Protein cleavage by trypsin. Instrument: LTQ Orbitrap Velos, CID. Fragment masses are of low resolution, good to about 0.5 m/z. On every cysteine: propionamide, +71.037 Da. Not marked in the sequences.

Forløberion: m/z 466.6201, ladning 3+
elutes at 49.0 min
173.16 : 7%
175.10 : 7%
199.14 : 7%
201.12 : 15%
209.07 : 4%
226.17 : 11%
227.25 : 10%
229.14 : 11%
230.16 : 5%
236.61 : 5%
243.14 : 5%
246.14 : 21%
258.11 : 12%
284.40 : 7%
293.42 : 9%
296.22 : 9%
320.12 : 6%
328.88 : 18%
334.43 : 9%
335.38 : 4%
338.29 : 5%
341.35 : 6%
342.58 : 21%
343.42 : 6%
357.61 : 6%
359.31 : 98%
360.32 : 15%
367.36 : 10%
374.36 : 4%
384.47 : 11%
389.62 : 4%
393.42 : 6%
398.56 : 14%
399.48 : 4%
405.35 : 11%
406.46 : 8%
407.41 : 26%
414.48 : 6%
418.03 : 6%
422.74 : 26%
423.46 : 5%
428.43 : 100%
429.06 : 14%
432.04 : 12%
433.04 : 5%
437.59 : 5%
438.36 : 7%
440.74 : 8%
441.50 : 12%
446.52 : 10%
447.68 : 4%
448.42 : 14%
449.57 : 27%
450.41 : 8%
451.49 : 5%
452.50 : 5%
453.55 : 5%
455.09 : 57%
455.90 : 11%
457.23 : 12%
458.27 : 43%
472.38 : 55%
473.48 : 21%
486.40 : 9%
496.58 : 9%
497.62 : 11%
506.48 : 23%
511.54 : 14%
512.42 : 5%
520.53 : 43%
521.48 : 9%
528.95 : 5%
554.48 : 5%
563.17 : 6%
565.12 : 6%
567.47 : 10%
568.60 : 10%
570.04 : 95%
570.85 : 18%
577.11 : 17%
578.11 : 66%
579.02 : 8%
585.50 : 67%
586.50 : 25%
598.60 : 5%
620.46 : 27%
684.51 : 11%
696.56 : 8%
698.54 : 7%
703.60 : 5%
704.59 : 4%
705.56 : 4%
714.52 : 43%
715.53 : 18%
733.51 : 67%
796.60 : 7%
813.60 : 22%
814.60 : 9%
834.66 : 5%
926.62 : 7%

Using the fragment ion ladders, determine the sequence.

Since the precursor at m/z 466.6201 has charge 3+, its neutral mass is 1396.838 Da.

The y series is read from the C-terminus and starts from water plus a proton (19.018):
y1 175.10: +156.08 = R
y2 246.14: +71.04 = A
y3 359.31: +113.17 = L/I
y4 472.38: +113.07 = L/I
y5 585.50: +113.12 = L/I
y6 714.52: +129.02 = E
Step from the last y ion to MH+: 683.33 = residues not identified by this step

b ladder from the N-terminus, baseline proton = 1.007:
b? 486.40: +485.39 = residues not identified by this step
b? 684.51: +198.11 = possibly P + T, or V + V
b? 926.62: +242.11 = possibly E + L/I, or K/Q + N

The steps fix {485.39}{198.11}ELLLAR, where a mass stands for residues that they leave open. Any L could be I.

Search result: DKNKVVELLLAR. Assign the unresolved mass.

485.39 = DKNK (calculated 485.260)
198.11 = VV (calculated 198.137)
The peptide's calculated mass is 1396.840 Da.

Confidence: confident
Peak labels:
175.10: y1
226.17: b2-18
246.14: y2
293.42: b5(2+) or y5(2+)
359.31: y3
360.32: y3 isotope
407.41: b7(2+) or y7(2+)
428.43: y11(3+)
472.38: y4
473.48: y4 isotope
486.40: b4
511.54: b9-18(2+)
520.53: b9(2+)
567.47: y5-18 or b5-18
577.11: b10(2+)
578.11: y10(2+)
585.50: y5
586.50: y5 isotope
684.51: b6
714.52: y6
715.53: y6 isotope
813.60: y7 or b7
926.62: b8